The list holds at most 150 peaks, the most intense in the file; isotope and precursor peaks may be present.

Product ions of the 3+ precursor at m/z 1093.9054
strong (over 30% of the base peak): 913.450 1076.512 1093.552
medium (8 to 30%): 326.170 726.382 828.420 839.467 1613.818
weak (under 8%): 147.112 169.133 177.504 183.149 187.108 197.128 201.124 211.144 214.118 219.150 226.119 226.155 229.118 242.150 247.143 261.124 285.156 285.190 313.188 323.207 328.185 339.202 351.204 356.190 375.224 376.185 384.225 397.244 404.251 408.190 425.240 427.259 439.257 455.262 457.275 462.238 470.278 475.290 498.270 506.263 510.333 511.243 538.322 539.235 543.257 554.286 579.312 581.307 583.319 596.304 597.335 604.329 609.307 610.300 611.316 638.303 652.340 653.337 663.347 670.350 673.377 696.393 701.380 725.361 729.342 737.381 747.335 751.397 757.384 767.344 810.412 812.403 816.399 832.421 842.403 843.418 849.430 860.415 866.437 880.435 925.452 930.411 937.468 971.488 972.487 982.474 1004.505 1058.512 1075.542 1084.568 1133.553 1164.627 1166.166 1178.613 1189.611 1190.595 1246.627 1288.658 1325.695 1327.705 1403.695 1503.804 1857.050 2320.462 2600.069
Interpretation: AAVAAAQSGTPGPVFVELPLDVLYPYFMVEK
How sure: 0.99
Molecular formula: C155H235N33O43S | Mass error: +0.2 ppm | Order taken from the database: A1-V3, G9-T10, P11-V14, V16-L18, P19-L20, V29-E30
Assigned peaks: y1 (147.112) | y3 (375.224) | y4 (506.263) | y5 (653.337) | y6 (816.399) | y7 (913.450) | y8 (1076.512) | y9 (1189.611) | y10 (1288.658) | y11 (1403.695) | y13 (1613.818) | b3 (242.150) | b4 (313.188) | b5 (384.225) | b6 (455.262) | b7 (583.319) | b8 (670.350) | b10 (828.420) | b14 (1178.613) | b15 (1325.695) | y8-H2O (1058.512) | b8-H2O (652.340) | b10-H2O (810.412) | a4 (285.190) | internal PV-CO (169.133) | internal LP-CO (183.149) | internal PV (197.128) | internal VE-CO (201.124) | internal LP (211.144) | internal AAA (214.118) | internal VF-CO (219.150) | internal VE (229.118) | internal VF (247.143) | internal YP (261.124) | internal PLD (326.170) | internal LDV (328.185) | internal PGPV (351.204) | internal FVE (376.185) | internal PYF (408.190) | internal PLDV (425.240) | internal VELP (439.257) | internal PGPVF (498.270) | internal PLDVL (538.322) | internal PYFM (539.235) | internal PYFMV (638.303) | internal PYFMVE (767.344)

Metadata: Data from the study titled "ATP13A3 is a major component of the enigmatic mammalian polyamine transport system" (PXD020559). The biological material was derived from Cricetulus griseus. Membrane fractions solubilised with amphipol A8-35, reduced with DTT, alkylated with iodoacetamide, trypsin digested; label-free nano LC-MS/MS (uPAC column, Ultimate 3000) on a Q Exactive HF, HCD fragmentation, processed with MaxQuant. Peptides were produced with trypsin as the protease. MS instrument: Q Exactive HF. Charge deconvolution was applied to those fragments whose charge was readable.